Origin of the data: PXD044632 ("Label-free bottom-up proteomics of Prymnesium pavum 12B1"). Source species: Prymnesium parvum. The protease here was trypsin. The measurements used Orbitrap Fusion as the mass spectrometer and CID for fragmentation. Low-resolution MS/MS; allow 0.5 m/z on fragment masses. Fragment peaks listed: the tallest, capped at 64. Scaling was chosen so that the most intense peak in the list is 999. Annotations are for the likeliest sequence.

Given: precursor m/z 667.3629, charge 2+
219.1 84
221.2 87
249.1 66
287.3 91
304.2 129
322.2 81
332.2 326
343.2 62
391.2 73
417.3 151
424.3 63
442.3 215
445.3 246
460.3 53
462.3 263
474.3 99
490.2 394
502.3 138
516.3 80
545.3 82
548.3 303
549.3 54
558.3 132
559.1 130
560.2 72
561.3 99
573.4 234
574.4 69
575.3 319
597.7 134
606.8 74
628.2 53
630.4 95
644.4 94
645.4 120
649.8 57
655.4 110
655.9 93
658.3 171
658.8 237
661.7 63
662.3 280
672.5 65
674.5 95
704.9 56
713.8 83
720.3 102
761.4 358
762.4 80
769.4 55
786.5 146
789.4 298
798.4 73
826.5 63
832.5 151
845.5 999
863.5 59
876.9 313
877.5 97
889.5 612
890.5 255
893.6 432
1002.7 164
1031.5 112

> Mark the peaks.
219.1 = b2; 304.2 = a3 or y2-H2O; 322.2 = y2; 332.2 = b3; 417.3 = a4; 445.3 = b4; 474.3 = a5; 502.3 = b5; 545.3 = a6; 548.3 = y4; 549.3 = y4 13C; 558.3 = y10++; 573.4 = b6; 574.4 = b6 13C; 644.4 = a7 or y5-H2O; 658.3 = prec-H2O++; 662.3 = y5; 672.5 = b7; 761.4 = y6; 762.4 = y6 13C; 769.4 = b8-NH3; 786.5 = b8; 832.5 = y7; 889.5 = y8; 890.5 = y8 13C; 1002.7 = y9

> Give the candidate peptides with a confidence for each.
FALLGAVNPEFR, 0.99

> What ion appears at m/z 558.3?
You are looking at y10++ at m/z 558.3, which corresponds to the last 10 residues (LLGAVNPEFR), charge 2+.

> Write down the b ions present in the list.
b2, b3, b4, b5, b6, b7 and b8.

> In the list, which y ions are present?
y2, y4, y5, y6, y7, y8, y9 and y10.